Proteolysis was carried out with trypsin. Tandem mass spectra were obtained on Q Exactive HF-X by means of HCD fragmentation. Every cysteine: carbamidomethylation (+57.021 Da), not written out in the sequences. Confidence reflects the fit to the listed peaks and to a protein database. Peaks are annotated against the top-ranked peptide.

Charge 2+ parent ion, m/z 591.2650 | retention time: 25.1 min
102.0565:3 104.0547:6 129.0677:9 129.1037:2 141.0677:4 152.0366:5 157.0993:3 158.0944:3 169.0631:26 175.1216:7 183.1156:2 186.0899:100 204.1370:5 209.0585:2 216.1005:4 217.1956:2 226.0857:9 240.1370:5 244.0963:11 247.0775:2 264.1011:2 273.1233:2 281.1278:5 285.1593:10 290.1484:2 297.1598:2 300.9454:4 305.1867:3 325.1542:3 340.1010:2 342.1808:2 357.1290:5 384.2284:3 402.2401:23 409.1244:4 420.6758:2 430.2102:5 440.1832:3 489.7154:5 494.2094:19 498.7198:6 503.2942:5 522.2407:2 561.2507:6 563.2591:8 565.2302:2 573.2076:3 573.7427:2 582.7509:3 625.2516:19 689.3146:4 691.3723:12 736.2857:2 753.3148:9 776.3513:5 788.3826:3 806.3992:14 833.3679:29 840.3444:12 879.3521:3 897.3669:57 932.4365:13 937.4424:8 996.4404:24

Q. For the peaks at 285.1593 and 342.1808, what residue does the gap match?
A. The residue matching the gap of 57.0215 is glycine (G), residue mass 57.0215.

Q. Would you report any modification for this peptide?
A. Yes, it bears oxidation on M9.

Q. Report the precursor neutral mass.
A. Result 1180.515 Da; calc: (m/z − 1.00728) × 2.

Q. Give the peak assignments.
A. 175.1216 [y1] | 290.1484 [y2] | 494.2094 [y4] | 625.2516 [y5] | 753.3148 [y6] | 840.3444 [y7] | 420.6758 [y7++] | 897.3669 [y8] | 996.4404 [y9] | 498.7198 [y9++] | 186.0899 [b2] | 285.1593 [b3] | 342.1808 [b4] | 273.1233 [y2-NH3] | 430.2102 [y4-CH4SO] | 561.2507 [y5-CH4SO] | 689.3146 [y6-CH4SO] | 736.2857 [y6-NH3] | 833.3679 [y8-CH4SO] | 879.3521 [y8-H2O] | 440.1832 [y8-H2O++] | 932.4365 [y9-CH4SO] | 489.7154 [y9-H2O++] | 169.0631 [b2-NH3] | 325.1542 [b4-NH3] | 158.0944 [a2] | 582.7509 [p-NH3++] | 129.1037 [internal VG-CO] | 157.0993 [internal VG] | 216.1005 [internal SQ] | 104.0547 [Imm-M]

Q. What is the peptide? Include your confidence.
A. GQVGSQMGM[Oxidation]DR [high]

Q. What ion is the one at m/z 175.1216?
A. Ion y1 is the peak at m/z 175.1216: the last residue (R), charge 1+.